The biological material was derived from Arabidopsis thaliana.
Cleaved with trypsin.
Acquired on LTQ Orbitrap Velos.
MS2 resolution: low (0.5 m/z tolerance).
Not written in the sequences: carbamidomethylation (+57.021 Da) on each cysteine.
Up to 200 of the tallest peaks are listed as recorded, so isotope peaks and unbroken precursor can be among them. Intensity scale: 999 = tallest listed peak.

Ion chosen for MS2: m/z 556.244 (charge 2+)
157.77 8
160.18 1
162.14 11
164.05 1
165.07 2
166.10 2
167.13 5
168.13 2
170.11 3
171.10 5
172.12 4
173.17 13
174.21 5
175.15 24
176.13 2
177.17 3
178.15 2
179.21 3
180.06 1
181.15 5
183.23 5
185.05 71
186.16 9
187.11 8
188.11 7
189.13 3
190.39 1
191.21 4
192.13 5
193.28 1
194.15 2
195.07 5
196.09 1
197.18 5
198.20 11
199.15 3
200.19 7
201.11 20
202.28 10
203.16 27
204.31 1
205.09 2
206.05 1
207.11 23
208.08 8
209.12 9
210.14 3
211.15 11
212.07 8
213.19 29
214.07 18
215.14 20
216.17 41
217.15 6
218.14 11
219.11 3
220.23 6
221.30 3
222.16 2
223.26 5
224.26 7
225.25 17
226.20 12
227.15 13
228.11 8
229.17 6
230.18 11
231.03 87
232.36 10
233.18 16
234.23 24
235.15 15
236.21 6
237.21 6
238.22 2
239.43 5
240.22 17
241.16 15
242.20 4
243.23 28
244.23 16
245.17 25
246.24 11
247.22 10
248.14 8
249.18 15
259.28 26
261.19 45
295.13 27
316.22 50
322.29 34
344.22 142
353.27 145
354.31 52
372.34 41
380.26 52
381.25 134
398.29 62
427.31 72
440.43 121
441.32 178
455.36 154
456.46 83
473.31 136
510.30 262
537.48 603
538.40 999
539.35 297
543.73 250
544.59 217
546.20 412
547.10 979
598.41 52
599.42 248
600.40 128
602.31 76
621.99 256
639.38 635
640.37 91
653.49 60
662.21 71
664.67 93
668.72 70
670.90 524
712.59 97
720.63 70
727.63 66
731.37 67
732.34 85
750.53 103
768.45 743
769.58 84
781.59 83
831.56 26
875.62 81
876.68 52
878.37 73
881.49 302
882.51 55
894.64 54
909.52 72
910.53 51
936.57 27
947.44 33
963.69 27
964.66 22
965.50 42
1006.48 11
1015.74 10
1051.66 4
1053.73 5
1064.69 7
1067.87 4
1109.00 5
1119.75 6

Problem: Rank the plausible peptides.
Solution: DDLEEEFSK (prob. 0.99)

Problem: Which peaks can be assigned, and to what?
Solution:
234.23	y2
381.25	y3
510.30	y4
639.38	y5
768.45	y6
881.49	y7
441.32	y7^2
231.03	b2
344.22	b3
473.31	b4
602.31	b5
731.37	b6
878.37	b7
965.50	b8
216.17	y2-H2O
213.19	b2-H2O
947.44	b8-H2O
203.16	a2
316.22	a3
547.10	prec-H2O^2
640.37	y5 13C
769.58	y6 13C
882.51	y7 13C

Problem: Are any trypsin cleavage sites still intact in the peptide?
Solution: No, none.

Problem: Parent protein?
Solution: Flowering time control protein FPA (FPA, Q8LPQ9), residues 109 to 117; number of other genes with the same peptide: 4.